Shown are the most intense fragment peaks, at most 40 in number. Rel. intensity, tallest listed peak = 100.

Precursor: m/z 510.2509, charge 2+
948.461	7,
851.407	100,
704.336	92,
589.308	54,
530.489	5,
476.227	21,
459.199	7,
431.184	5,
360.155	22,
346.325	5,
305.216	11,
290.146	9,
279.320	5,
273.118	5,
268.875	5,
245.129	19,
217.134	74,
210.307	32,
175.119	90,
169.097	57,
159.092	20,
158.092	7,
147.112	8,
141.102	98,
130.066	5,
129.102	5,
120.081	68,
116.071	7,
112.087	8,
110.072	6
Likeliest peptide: APFDLWDR - 99%
Chemical formula: C48H66N12O13 | Calculated monoisotopic mass: 1018.4872 Da | Error: +0.0 ppm | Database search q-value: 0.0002 | From protein: Chaperone protein HtpG (htpG, Q0K8D7) | Species: Cupriavidus necator | Neutral mass: 1018.487 Da | Order taken from the database: none
Fragment assignments:
948.461	7 y7,
851.407	100 y6,
704.336	92 y5,
589.308	54 y4,
530.489	5 ?,
476.227	21 y3,
459.199	7 y3-17,
431.184	5 ?,
360.155	22 internal PFD,
346.325	5 ?,
305.216	11 ?,
290.146	9 y2,
279.320	5 ?,
273.118	5 y2-17,
268.875	5 ?,
245.129	19 internal PF,
217.134	74 internal PF-28,
210.307	32 ?,
175.119	90 y1,
169.097	57 b2,
159.092	20 W immonium,
158.092	7 y1-17,
147.112	8 ?,
141.102	98 a2,
130.066	5 ?,
129.102	5 ?,
120.081	68 F immonium,
116.071	7 ?,
112.087	8 R-17 immonium,
110.072	6 ?

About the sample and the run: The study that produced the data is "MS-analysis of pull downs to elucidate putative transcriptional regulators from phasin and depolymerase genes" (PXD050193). The sample was taken from Cupriavidus necator H16. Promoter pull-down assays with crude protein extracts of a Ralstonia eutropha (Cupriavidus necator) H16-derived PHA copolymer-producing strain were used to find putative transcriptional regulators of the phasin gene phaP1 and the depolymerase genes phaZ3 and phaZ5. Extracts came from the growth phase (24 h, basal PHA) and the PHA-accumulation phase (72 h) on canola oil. For digestion, trypsin was used. MS used: Q Exactive HF. Multiply charged fragments may be listed at their singly charged m/z, since the data were charge-deconvoluted.